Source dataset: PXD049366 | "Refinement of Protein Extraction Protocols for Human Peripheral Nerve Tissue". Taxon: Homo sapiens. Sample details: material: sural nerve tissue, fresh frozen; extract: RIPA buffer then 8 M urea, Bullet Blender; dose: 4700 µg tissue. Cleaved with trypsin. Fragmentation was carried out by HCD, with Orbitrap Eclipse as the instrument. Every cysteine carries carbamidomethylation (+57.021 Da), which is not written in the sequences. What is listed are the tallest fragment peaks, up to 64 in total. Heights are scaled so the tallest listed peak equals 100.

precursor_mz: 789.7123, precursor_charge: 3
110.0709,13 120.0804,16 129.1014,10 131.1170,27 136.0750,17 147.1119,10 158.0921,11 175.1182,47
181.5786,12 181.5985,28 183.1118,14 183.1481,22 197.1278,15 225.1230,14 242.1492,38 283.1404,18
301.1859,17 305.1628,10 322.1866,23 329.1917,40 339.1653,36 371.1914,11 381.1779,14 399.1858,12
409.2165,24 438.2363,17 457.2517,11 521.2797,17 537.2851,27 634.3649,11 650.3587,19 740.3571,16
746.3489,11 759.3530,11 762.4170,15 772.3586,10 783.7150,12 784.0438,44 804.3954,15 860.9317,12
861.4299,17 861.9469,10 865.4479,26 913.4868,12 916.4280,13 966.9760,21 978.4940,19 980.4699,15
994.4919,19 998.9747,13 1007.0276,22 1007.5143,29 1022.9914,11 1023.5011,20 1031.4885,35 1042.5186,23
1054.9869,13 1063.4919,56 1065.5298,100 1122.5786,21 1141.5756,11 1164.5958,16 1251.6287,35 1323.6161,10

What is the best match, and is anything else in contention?
LQEEM[Oxidation]LQREEAENTLQSFR
Reliability: 99%

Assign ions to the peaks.
imm F 120.0804, y(1)-NH3 158.0921, y(1) 175.1182, b(2)-NH3 225.1230, b(2) 242.1492, y(2)-NH3 305.1628, y(2) 322.1866, b(3) 371.1914, y(3) 409.2165, y(5) 650.3587, y(12)++ 740.3571, precursor-H2O+++ 783.7150, precursor-NH3+++ 784.0438, y(13)++ 804.3954, y(14)++ 860.9317, y(14)++ M+1 861.4299, y(7) 865.4479, y(16)-CH4SO++ 966.9760, y(8) 994.4919, y(16)++ 998.9747, y(17)-CH4SO++ 1031.4885, y(17)-NH3++ 1054.9869, y(17)++ 1063.4919, y(9) 1065.5298, y(11) 1323.6161